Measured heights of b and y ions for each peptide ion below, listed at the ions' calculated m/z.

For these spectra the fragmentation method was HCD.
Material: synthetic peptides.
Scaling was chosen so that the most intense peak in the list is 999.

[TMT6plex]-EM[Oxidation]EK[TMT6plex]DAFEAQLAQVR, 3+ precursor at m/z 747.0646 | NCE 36
175.12 548 y1
274.19 78 y2
359.21 255 b1
402.25 78 y3
473.28 235 y4
496.78 59 b4 2+
554.29 450 b5 2+
586.37 157 y5
589.81 176 b6 2+
635.29 59 b3
663.34 118 b7 2+
714.43 196 y6
727.87 274 b8 2+
763.38 215 b9 2+
785.46 568 y7
802.95 215 y12 2+
827.41 431 b10 2+
867.47 235 y13 2+
883.96 137 b11 2+
914.51 294 y8
919.47 137 b12 2+
940.99 59 y14 2+
983.50 59 b13 2+
1033.04 78 b14 2+
1061.57 313 y9
1132.61 999 y10
1247.64 176 y11

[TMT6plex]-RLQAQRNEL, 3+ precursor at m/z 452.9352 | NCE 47
132.10 360 y1
193.64 509 b1 2+
250.18 70 b2 2+
314.21 420 b3 2+
349.73 300 b4 2+
386.27 190 b1
413.76 999 b5 2+
491.81 80 b6 2+
499.36 719 b2
531.29 140 y4
627.41 110 b3
659.35 130 y5
698.45 120 b4
730.38 240 y6
826.51 190 b5
858.44 190 y7
971.53 70 y8

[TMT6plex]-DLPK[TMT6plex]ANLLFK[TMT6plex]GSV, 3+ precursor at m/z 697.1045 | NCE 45
345.20 999 b1
456.80 90 b4 2+
458.28 360 b2
492.32 80 b5 2+
549.34 490 b6 2+
555.33 50 b3
605.88 260 b7 2+
619.40 160 y4
662.42 130 b8 2+
735.96 30 b9 2+
766.47 150 y5
767.99 20 y10 2+
816.52 60 y11 2+
873.06 30 y12 2+
879.55 80 y6
912.59 30 b4
983.63 10 b5
992.63 30 y7
1097.67 40 b6
1106.68 30 y8
1177.71 30 y9
1210.76 20 b7
1323.84 10 b8